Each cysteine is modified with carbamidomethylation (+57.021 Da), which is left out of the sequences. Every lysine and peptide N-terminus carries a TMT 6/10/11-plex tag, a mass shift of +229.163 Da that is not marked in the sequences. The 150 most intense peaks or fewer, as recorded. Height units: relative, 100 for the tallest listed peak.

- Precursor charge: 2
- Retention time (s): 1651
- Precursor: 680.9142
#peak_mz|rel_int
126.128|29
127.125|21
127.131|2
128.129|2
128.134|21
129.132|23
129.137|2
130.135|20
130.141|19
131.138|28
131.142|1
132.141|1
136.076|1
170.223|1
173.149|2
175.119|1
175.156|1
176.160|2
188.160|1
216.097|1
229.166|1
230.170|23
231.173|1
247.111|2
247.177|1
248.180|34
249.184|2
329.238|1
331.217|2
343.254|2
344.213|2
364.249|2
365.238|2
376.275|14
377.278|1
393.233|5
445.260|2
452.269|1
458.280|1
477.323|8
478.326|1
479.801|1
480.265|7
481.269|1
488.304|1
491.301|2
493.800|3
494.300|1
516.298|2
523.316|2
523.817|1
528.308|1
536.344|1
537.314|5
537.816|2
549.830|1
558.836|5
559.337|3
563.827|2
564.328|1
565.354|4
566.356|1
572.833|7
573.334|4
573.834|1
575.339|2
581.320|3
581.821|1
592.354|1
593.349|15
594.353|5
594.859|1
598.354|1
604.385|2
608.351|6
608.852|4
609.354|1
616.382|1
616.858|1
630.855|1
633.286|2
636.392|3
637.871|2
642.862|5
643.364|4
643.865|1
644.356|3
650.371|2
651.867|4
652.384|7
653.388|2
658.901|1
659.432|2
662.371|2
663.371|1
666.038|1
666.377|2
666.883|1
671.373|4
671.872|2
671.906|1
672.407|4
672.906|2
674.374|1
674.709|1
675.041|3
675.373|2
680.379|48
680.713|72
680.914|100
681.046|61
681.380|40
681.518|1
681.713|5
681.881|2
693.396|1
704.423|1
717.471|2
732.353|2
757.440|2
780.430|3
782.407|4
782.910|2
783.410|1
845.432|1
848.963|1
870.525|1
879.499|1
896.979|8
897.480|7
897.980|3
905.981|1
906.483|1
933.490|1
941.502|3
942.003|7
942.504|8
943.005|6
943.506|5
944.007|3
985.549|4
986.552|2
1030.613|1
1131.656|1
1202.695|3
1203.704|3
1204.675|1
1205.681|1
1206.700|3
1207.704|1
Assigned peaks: y1 376.275, y2 491.301, y3 604.385, y4 717.471, y7 1030.613, b1 331.217, b2 445.260, b3 516.298, b4 644.356, b5 757.440, b6 870.525, b7 985.549, a3 488.304, prec-H2O²⁺ 671.906, prec²⁺ 680.914, whole tag 230.170, tag reporter 126.128, tag reporter 127.125, tag reporter 127.131, tag reporter 128.129, tag reporter 128.134, tag reporter 129.132, tag reporter 129.137, tag reporter 130.135, tag reporter 130.141, tag reporter 131.138, tag reporter 131.142, tag reporter 13C 132.141, whole tag 13C 231.173, y1 13C 377.278, b7 13C 986.552
Potential peptides:
* TNAQLLDK | 0.85
Modifications: only the fixed ones
Elemental formula: C54[13C]8H107N13[15N]2O18
Calculated monoisotopic mass: 1359.8128 Da
Precursor mass error: +0.8 ppm
Bonds covered: 7 of 7
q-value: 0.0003
Termini: one end was not made by the enzyme

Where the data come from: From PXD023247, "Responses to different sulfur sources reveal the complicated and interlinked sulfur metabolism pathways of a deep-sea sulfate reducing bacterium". Source organism: Oceanidesulfovibrio marinus. The sample: run type: fraction series; strain: CS1; material: cells. Proteolysis was carried out with trypsin. Instrument and fragmentation method: Q Exactive Plus, HCD.